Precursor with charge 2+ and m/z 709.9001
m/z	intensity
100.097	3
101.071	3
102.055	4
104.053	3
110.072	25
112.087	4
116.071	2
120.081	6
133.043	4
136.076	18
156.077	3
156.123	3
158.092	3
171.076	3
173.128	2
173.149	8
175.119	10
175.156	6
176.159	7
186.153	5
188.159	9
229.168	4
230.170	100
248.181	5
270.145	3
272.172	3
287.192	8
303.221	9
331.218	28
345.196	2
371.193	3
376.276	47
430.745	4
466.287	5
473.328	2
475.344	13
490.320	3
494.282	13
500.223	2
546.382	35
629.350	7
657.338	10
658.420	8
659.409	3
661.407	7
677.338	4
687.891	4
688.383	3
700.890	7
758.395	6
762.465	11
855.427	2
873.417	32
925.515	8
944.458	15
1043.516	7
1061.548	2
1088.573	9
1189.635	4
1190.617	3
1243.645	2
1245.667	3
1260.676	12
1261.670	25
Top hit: [TMT6plex]-TYYTDAVK[TMT6plex]
Confidence in the match: firm
Precursor neutral mass: 1417.786 Da
Peptide ends: one end was not made by the enzyme
Identified fragments:
136.076  imm Y
230.170  cleaved tag
303.221  a1
331.218  b1
376.276  y1
466.287  a2
475.344  y2
494.282  b2
546.382  y3
629.350  a3
657.338  b3
661.407  y4
700.890  prec-H2O++
758.395  b4
762.465  y5
873.417  b5
925.515  y6
944.458  b6
1043.516  b7
1088.573  y7

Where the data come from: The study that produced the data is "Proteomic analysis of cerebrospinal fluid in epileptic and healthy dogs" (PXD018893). Organism: Canis lupus familiaris. Cerebrospinal fluid proteomes of healthy dogs, dogs with idiopathic epilepsy with or without antiepileptic medication, and dogs with seizures due to structural brain abnormalities were compared. Individual samples were TMT-labelled and multiplexed with a pooled internal standard. The sample: material: cerebrospinal fluid. Digestion of the proteins employed trypsin. Source instrument: Q Exactive Plus.